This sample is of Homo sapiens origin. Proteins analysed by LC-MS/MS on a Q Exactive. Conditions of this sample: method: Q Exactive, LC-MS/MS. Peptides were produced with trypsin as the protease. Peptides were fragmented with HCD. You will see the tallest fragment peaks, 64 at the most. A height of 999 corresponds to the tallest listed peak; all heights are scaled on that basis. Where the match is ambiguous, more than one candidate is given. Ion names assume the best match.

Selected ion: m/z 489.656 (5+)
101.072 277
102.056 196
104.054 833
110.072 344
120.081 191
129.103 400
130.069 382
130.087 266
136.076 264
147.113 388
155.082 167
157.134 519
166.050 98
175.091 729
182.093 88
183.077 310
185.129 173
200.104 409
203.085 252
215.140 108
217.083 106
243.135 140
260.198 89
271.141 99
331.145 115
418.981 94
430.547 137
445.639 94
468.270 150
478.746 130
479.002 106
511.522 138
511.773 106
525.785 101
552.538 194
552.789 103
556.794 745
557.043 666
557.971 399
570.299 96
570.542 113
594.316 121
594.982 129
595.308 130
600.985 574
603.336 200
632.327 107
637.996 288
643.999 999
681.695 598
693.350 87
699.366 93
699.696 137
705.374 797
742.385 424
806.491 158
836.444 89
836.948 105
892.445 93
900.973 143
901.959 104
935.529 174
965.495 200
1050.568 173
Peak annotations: 101.072 immonium Q, 102.056 immonium E, 104.054 immonium M, 110.072 immonium H, 129.103 y(1)-H2O, 130.087 y(1)-NH3, 136.076 immonium Y, 147.113 y(1), 157.134 int(AL-CO), 175.091 a(2), 185.129 int(AL), 200.104 int(AQ), 203.085 b(2), 215.140 int(LE-CO), 243.135 int(LE), 271.141 int(AQA), 331.145 b(3), 468.270 y(7)²⁺, 525.785 y(8)²⁺, 557.971 y(13)³⁺, 594.316 y(9)²⁺, 600.985 y(14)³⁺, 643.999 y(15)³⁺, 681.695 y(16)³⁺, 693.350 y(11)-NH3²⁺, 705.374 y(17)³⁺, 806.491 y(6), 900.973 y(14)²⁺, 935.529 y(7), 965.495 y(15)²⁺, 1050.568 y(8)
Sequence: MAQALEELRSQHDEQVRLYK - confident, 99%
PTMs: none; Formula: C104H170N32O34S; Monoisotopic mass: 2443.2278 Da; Bonds covered: 11 of 19; Protein match: Lamin-B2 (LMNB2, Q03252); Location: 256-275; Species: Homo sapiens; Observed mass: 2443.244 Da; Order not fixed by the main ion series: M1-A2, L8-Q11, Q15-Y19